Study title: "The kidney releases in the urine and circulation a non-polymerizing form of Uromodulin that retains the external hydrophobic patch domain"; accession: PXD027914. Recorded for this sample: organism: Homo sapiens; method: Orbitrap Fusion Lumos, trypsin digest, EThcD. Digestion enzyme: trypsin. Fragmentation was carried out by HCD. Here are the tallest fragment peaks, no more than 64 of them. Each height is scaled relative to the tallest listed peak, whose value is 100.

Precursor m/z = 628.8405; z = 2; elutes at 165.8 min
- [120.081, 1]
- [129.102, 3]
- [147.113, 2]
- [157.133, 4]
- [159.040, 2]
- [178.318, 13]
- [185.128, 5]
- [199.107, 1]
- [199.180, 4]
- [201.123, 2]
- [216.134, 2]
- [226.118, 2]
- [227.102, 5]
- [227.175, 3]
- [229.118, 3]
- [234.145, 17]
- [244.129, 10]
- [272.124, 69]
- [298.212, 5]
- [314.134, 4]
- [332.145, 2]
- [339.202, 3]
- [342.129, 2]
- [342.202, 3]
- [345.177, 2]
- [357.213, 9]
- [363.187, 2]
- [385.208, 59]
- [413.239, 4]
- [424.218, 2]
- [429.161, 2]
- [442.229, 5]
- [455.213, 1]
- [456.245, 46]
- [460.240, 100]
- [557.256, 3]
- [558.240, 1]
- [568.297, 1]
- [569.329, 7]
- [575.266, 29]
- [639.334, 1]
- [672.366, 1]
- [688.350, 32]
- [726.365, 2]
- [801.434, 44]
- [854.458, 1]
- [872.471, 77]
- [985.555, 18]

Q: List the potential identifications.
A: (+43.01)-DIIALLDPESK (90%)

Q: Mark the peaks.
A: 147.113 -> y1 +K, 234.145 -> y2 +S, 363.187 -> y3 +E, 460.240 -> y4 +P, 575.266 -> y5 +D, 688.350 -> y6 +L, 801.434 -> y7 +L, 872.471 -> y8 +A, 985.555 -> y9 +I, 159.040 -> b1 +(+43.01)-D, 272.124 -> b2 +I, 385.208 -> b3 +I, 456.245 -> b4 +A, 569.329 -> b5 +L, 129.102 -> y1-H2O, 216.134 -> y2-H2O, 345.177 -> y3-H2O, 442.229 -> y4-H2O, 557.256 -> y5-H2O, 558.240 -> y5-NH3, 854.458 -> y8-H2O, 244.129 -> a2, 357.213 -> a3, 157.133 -> internal-IA-CO, 185.128 -> internal-IA, 199.107 -> internal-PE-CO, 199.180 -> internal-II-CO, 201.123 -> internal-LD-CO, 227.102 -> internal-PE, 227.175 -> internal-II, 229.118 -> internal-LD, 298.212 -> internal-IIA, 314.134 -> internal-PES, 342.129 -> internal-DPE, 342.202 -> internal-LLD, 413.239 -> internal-ALLD, 429.161 -> internal-DPES, 455.213 -> internal-LDPE